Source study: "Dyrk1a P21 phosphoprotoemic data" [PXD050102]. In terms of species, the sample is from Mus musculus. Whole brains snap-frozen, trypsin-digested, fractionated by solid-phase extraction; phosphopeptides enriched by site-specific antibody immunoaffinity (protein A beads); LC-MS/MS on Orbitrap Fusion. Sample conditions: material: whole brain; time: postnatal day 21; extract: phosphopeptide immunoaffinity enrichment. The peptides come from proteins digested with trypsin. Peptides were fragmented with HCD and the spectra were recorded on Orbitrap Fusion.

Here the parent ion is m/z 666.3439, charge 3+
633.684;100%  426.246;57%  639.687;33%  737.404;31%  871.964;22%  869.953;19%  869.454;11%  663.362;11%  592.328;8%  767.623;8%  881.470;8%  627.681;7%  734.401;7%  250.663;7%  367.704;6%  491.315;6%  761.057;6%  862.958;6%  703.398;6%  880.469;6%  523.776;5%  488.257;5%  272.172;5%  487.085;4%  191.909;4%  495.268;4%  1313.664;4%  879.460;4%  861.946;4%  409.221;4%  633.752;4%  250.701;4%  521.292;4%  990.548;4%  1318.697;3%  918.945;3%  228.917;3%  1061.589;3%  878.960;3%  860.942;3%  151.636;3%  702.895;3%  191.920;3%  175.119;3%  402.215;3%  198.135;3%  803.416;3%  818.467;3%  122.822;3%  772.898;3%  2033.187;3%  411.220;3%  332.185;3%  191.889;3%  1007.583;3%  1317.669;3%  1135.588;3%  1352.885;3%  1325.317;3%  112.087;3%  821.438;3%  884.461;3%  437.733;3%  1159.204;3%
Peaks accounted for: imm. R-NH3 (112.087) | y_1 (175.119) | y_2 (272.172) | y_4-NH3 (409.221) | y_4 (426.246) | y_5-H3PO4 (495.268) | b_2 (521.292) | b_3 (592.328) | precursor-H3PO4 3+ (633.684) | b_4 (663.362) | b_12 2+ (702.895) | b_5 (734.401) | b_13-H3PO4 2+ (737.404) | b_6-H2O (803.416) | b_6 (821.438) | b_16-H3PO4 2+ (862.958) | y_10-H3PO4 (1007.583) | b_10 (1135.588)
Candidate peptides:
#1 [TMTpro]-SEAAASATAALRS[Phospho]PGPR, probability 0.99
Modified residues: a TMTpro tag on the N-terminus and phosphorylation on S13; Organism: Mus musculus; Precursor neutral mass: 1996.010 Da; Stretches of unproven order: S1-E2, A7-A10, L11-R12, P14-G15